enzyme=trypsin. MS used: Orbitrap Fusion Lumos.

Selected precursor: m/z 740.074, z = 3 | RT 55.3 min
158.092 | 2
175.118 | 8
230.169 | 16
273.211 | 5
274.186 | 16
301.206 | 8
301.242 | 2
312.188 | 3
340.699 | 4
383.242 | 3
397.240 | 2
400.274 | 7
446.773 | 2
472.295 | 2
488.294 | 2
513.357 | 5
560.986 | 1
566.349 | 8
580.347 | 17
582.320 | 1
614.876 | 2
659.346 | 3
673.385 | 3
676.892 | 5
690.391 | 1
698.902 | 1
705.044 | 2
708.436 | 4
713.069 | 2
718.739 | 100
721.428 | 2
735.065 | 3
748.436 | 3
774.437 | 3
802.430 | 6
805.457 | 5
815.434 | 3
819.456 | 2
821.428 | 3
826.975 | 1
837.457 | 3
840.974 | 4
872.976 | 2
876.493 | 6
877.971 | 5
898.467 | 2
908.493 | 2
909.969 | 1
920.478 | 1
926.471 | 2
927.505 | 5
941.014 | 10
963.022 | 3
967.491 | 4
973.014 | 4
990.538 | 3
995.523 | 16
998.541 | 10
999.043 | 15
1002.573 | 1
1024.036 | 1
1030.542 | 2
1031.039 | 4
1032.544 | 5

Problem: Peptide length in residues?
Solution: Residue count: 16.

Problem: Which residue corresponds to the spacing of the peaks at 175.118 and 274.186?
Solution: The two peaks differ by 99.068; this matches valine (V), residue mass 99.068.

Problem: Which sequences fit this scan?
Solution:
- (tmt)-AVLC(cam)EK(tmt)PM(ox)GVNAAEVR 99%

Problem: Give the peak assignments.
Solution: 158.09 y1-NH3, 175.12 y1, 230.17 cleaved tag, 273.21 a1, 274.19 y2, 301.21 b1, 400.27 b2, 513.36 b3, 580.35 b6 2+, 659.35 y6, 673.39 b4, 718.74 precursor-CH4SO 3+, 774.44 a5, 802.43 b5, 815.43 y8, 837.46 b11 2+, 872.98 b12 2+, 877.97 y14-CH4SO 2+, 898.47 y9-CH4SO, 908.49 b13 2+, 909.97 y14 2+, 973.01 b14 2+, 995.52 y10-CH4SO

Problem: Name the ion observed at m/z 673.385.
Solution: At m/z 673.385 the ion is b4, which denotes the first 4 residues (AVLC), charge 1+.

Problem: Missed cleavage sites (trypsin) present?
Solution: There are none.

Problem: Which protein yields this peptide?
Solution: Trans-1,2-dihydrobenzene-1,2-diol dehydrogenase (BAX, A0ABI7Y9R1), residues 92 to 107.

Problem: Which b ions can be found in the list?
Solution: b1, b2, b3, b4, b5, b6, b11, b12, b13 and b14.